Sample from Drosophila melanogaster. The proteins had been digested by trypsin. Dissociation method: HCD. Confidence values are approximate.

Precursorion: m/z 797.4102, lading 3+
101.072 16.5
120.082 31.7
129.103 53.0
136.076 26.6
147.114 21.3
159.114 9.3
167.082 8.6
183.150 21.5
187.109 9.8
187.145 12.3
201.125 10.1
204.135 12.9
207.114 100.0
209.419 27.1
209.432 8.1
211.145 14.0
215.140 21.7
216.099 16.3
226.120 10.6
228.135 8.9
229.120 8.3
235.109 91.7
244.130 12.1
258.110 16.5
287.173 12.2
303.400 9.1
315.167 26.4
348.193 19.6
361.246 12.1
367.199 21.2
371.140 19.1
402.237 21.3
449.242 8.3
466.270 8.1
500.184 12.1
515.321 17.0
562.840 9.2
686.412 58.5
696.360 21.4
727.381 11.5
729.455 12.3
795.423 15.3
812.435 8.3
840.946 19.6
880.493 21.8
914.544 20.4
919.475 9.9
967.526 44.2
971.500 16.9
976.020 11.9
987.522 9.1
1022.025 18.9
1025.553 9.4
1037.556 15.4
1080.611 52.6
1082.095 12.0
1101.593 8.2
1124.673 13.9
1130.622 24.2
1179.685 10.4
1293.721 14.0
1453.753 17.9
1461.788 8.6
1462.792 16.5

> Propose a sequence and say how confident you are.
SFLTGGFGGIC(cam)NVLSGHPLDTIK
Conf.: high
Alternatives: none in contention

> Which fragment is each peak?
207.11 a2+; 235.11 b2+; 686.41 y6+; 129.10 y1-H2O+; 1080.61 y10+; 967.53 y9+; 120.08 immonium F; 880.49 y8+; 215.14 internal LT; 183.15 internal PL-CO; 147.11 y1+; 840.95 y16++; 348.19 b3+; 1022.03 y20++; 1453.75 y13+; 971.50 y19++; 216.10 internal TGG; 211.15 internal PL; 1293.72 y12+; 187.15 internal LT-CO; 361.25 y3+; 727.38 y13++; 1179.69 y11+; 201.13 internal LS; 919.48 b10-H2O+; 228.14 internal GGI; 229.12 internal LD; 812.44 y15++; 449.24 b4+
Probably mixed in: VSGAVYGYKPDLVELVTEVYGK/3 at m/z 796.09, with 187.11 b2+; 204.14 y2+; 244.13 b3+; 315.17 b4+; 367.20 y3+; 466.27 y4+; 696.36 y6+; 1037.56 y9+; 1461.79 y13+